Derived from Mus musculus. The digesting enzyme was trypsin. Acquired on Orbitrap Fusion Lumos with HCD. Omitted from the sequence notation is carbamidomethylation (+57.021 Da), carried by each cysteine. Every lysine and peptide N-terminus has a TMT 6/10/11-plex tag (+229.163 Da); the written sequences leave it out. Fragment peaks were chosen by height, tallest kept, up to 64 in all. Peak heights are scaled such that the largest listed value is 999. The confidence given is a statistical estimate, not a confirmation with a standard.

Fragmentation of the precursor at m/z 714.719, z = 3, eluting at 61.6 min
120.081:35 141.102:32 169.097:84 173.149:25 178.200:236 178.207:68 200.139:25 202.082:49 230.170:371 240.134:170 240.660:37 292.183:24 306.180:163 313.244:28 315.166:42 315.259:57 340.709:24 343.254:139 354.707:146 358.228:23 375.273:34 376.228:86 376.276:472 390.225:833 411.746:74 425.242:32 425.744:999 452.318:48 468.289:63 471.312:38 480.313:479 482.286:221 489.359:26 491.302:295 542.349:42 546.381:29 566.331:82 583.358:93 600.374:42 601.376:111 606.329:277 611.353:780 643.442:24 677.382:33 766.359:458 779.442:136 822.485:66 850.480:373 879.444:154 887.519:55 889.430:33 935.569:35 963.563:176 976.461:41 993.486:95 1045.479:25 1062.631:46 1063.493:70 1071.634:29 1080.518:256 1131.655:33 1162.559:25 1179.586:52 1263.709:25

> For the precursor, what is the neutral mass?
Multiplying (m/z − 1.00728) by 3 gives a neutral mass of 2141.135 Da.

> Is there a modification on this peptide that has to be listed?
No, nothing to report.

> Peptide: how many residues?
The peptide has 15 residues.

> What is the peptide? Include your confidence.
  IHMPAALVSNLCDDK (prob. 0.99)

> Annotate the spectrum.
425.74 b6(2+)
390.23 b5(2+)
611.35 b3
480.31 b2
376.28 y1
766.36 y4
850.48 b6
230.17 whole tag
491.30 y2
606.33 y3
1080.52 y7
482.29 b7(2+)
963.56 b7
240.13 internal PAA
306.18 b3(2+)
879.44 y5
354.71 b4(2+)
343.25 b1
779.44 b5
993.49 y6
583.36 a3
169.10 internal PA
566.33 b9-18(2+)
1063.49 y7-17
822.49 a6
315.26 a1
1179.59 y8
202.08 internal SN
452.32 a2
1062.63 b8
315.17 internal SNL
976.46 y6-17
240.66 b2(2+)
935.57 a7
1131.66 b9-18
141.10 internal PA-28
1263.71 b10
1162.56 y8-17
Probably mixed in: QLAPIWDK/2 at m/z 714.93, with b2 471.31, b3 542.35, y3 677.38, y5 887.52, y7 1071.63